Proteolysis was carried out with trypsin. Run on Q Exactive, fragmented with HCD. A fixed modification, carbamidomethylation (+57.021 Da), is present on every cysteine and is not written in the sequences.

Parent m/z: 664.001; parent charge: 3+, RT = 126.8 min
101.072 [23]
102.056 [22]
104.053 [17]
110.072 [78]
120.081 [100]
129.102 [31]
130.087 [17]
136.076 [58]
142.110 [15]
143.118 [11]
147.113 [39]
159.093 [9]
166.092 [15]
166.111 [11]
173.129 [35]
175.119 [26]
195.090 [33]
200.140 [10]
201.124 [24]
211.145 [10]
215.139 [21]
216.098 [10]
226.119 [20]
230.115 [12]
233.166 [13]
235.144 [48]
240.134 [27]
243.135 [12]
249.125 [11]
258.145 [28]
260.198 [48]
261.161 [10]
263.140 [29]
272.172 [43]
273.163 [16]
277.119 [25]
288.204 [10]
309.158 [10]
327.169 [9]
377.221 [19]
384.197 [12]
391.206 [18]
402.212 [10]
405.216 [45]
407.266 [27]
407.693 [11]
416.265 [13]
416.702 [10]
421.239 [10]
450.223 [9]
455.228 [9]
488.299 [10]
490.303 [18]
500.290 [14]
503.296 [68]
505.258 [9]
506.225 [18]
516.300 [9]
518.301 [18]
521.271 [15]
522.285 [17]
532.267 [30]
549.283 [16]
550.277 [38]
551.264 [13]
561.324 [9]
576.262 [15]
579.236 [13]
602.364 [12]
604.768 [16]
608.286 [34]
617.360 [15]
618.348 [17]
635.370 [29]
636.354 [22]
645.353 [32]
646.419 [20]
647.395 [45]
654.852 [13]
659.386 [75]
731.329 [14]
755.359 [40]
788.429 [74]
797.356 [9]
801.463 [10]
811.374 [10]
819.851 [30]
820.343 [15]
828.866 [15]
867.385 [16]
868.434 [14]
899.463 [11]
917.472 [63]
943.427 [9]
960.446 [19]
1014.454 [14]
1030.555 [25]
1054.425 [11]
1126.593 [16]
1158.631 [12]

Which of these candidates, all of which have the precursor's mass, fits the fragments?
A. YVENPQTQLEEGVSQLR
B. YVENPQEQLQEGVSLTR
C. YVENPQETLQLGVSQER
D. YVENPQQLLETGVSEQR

A, that is, YVENPQTQLEEGVSQLR.

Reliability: 0.99
Assignments:
101.072: immonium Q
102.056: immonium E
136.076: immonium Y
175.119: y1
235.144: a2
263.140: b2
288.204: y2
309.158: internal PQT-H2O
327.169: internal PQT
416.265: y3
455.228: internal PQTQ
503.296: y4
506.225: b4
602.364: y5
659.386: y6
788.429: y7
899.463: y8-H2O
917.472: y8
943.427: b8-NH3
960.446: b8
1030.555: y9